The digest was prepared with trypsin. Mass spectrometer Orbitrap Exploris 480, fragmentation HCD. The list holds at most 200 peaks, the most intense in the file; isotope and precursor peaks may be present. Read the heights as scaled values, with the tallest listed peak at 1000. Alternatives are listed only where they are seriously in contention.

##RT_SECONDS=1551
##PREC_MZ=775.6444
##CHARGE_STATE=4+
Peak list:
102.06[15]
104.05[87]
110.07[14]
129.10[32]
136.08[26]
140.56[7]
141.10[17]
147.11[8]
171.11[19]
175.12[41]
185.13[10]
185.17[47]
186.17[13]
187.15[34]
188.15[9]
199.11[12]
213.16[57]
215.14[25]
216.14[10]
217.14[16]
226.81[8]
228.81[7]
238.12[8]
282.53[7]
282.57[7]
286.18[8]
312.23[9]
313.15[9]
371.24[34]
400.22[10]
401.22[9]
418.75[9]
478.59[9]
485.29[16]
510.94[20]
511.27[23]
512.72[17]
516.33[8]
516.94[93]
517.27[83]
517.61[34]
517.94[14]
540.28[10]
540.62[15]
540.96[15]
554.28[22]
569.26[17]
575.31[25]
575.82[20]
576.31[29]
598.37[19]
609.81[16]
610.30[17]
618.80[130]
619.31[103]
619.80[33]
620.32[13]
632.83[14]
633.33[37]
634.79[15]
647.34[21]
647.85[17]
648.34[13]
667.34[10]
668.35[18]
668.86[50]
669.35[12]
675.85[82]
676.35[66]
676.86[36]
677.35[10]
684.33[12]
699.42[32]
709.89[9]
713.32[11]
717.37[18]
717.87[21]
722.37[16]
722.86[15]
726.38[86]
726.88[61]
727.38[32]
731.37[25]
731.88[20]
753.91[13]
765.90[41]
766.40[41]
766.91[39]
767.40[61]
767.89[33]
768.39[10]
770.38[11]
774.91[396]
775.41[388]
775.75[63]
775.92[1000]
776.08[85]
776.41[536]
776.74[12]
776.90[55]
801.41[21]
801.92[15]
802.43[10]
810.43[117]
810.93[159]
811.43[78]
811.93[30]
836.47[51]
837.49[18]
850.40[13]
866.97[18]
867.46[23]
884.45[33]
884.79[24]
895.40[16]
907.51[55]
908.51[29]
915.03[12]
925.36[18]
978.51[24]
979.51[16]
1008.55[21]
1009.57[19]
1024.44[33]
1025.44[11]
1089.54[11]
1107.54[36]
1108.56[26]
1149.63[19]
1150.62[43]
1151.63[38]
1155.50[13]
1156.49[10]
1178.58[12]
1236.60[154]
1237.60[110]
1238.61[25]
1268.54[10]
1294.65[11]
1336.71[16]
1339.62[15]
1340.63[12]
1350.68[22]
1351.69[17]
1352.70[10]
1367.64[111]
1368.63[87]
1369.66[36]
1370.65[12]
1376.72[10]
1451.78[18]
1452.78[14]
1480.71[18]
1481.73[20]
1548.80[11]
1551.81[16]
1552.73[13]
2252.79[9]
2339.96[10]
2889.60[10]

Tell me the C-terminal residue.
R = arginine.

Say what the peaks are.
mz,ion
810.93,y(16) 2+ isotope
1236.60,b(12)
618.80,b(12) 2+
810.43,y(16) 2+
1367.64,b(13)
1237.60,b(12) isotope
619.31,b(12) 2+ isotope
516.94,y(15) 3+
104.05,immonium M
726.38,y(14) 2+
517.27,y(15) 3+ isotope
675.85,y(13) 2+
811.43,y(16) 2+ 2nd isotope
676.35,y(13) 2+ isotope
726.88,y(14) 2+ isotope
213.16,b(2)
907.51,y(8)
836.47,y(7)
185.17,a(2)
175.12,y(1)
765.90,y(15)-H2O 2+
766.40,y(15)-H2O 2+ isotope
676.86,y(13) 2+ 2nd isotope
1107.54,b(11)
371.24,y(3)
187.15,internal TL-CO
517.61,y(15) 3+ 2nd isotope
619.80,b(12) 2+ 2nd isotope
727.38,y(14) 2+ 2nd isotope
699.42,y(6)
811.93,y(16) 2+ 3rd isotope
908.51,y(8) isotope
1238.61,b(12) 2nd isotope
215.14,internal TL
978.51,b(10)
1350.68,y(13)
554.28,b(11) 2+
1008.55,y(9)
717.87,y(14)-NH3 2+
801.41,y(16)-H2O 2+
647.34,y(12) 2+
171.11,internal PT-CO
598.37,y(5)
717.37,y(14)-H2O 2+
866.97,y(17) 2+
1480.71,b(14)
647.85,y(12) 2+ isotope
1351.69,y(13) isotope
610.30,b(12)-H2O 2+ isotope
485.29,y(4)
609.81,b(12)-H2O 2+
979.51,b(10) isotope
801.92,y(16)-NH3 2+
540.96,y(16) 3+ isotope
102.06,immonium E
540.62,y(16) 3+
110.07,immonium H
517.94,y(15) 3+ 3rd isotope
186.17,a(2) isotope
648.34,y(12) 2+ 2nd isotope
684.33,b(13) 2+
199.11,internal PT
1089.54,b(11)-H2O
1548.80,y(15)
667.34,y(13)-NH3 2+
802.43,y(16)-NH3 2+ isotope
1352.70,y(13) 2nd isotope
185.13,internal IA
313.15,internal PTGG
312.23,b(3)
418.75,y(7) 2+
188.15,internal TL-CO isotope

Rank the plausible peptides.
VLVTADHGNAEEMIAPTGGPMTAHTLNPVR
Match probability: 99%

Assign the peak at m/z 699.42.
The ion at m/z 699.42 is y(6), corresponding to the last 6 residues (TLNPVR), charge 1+.

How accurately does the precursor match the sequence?
Using the theoretical m/z of 775.6392, one obtains an error of +6.7 ppm.